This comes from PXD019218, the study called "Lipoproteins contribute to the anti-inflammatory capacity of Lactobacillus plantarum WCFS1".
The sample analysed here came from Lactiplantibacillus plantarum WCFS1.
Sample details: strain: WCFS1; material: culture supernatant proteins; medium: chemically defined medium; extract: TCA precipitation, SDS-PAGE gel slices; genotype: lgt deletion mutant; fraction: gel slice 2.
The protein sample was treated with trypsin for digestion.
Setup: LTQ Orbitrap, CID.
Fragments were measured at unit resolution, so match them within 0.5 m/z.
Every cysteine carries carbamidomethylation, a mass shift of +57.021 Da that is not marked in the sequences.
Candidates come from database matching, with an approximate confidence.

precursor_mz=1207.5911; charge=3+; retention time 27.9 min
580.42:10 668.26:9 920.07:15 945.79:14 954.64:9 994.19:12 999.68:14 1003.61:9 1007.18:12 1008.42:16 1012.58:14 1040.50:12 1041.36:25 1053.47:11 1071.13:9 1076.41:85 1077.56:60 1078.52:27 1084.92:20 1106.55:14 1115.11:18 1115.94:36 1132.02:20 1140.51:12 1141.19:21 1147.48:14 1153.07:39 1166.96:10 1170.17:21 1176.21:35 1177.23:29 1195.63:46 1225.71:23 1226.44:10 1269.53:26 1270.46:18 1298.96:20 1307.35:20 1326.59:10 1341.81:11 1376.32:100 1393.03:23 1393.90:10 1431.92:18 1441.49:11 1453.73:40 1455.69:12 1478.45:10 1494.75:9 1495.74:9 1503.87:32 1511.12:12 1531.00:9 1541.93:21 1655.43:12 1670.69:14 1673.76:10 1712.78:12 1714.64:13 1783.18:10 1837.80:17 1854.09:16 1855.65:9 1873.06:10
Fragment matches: 1076.41 y10, 954.64 y19^2, 1040.50 y21^2, 1140.51 y23^2, 1176.21 y24^2, 1225.71 y25^2, 1307.35 y26^2, 1503.87 y30^2, 1153.07 y34^3, 1269.53 b11, 1453.73 b13, 1712.78 b16, 1478.45 b29^2, 1007.18 b20^2 or b9, 1077.56 y10 isotope, 1270.46 b11 isotope
Top candidate: YLSYSGAQHYVAISGN(+0.98)AATGNTTSKPVTNSQGAFR picked at isotope +1 0.25 or YLSYSGAQHYVAISGN(+0.98)AATGNTTSKPVTN(+0.98)SQGAFR 0.15 or YLSYSGAQHYVAISGNAATGN(+0.98)TTSKPVTN(+0.98)SQGAFR 0.15 or YLSYSGAQHYVAISGN(+0.98)AATGNTTSKPVTNSQ(+0.98)GAFR 0.05
Observed mass: 3619.751 Da (M+1 peak)